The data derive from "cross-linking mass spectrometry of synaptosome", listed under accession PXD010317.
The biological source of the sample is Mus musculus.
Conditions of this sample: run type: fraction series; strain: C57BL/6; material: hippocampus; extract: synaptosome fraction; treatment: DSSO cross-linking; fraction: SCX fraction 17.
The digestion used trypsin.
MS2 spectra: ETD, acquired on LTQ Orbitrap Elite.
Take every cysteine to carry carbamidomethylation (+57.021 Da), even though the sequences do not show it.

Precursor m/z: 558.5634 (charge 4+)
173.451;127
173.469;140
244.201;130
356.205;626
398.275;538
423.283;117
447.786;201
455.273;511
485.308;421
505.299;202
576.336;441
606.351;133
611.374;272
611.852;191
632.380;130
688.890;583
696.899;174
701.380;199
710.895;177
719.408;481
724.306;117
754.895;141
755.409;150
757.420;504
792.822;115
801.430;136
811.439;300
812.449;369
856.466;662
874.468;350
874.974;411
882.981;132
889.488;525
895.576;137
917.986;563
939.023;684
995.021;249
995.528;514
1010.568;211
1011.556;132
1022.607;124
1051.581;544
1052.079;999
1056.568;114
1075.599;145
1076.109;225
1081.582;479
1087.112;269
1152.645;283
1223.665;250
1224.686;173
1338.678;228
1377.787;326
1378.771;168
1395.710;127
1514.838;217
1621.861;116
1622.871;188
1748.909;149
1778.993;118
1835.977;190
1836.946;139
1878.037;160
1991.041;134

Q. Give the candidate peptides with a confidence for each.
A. {"LLGPSFSHGPAAADGIIRVQPK": "very strong"}

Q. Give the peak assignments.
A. z3 = 356.205; z4 = 455.273; z5 = 611.374; z8^2+ = 447.786; z9^2+ = 505.299; z11^2+ = 576.336; z12^2+ = 611.852; z14^2+ = 688.890; z15^2+ = 757.420; z17^2+ = 874.468; z18^2+ = 917.986; z20^2+ = 995.021; c2 = 244.201; c4 = 398.275; c5 = 485.308; c6 = 632.380; c7 = 719.408; c8 = 856.466; c11 = 1081.582; c14 = 1338.678; c15 = 1395.710; c16^2+ = 754.895; c17 = 1621.861; c17^2+ = 811.439; c18^2+ = 889.488; c19^2+ = 939.023; c21^2+ = 1051.581; z8+H = 895.576; z14+H = 1377.787; z15+H = 1514.838; z18+H = 1835.977; z17^2+ isotope = 874.974; z20^2+ isotope = 995.528; c21^2+ isotope = 1052.079; c17 isotope = 1622.871

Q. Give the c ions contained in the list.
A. c2, c4, c5, c6, c7, c8, c11, c14, c15, c16, c17, c18, c19 and c21.

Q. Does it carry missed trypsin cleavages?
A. Cleavage did not occur after R18; the total is 1.

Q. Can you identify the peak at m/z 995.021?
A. At m/z 995.021: z20^2+, corresponding to the last 20 residues (GPSFSHGPAAADGIIRVQPK), charge 2+.

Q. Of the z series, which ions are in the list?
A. z3, z4, z5, z8, z9, z11, z12, z14, z15, z17, z18 and z20.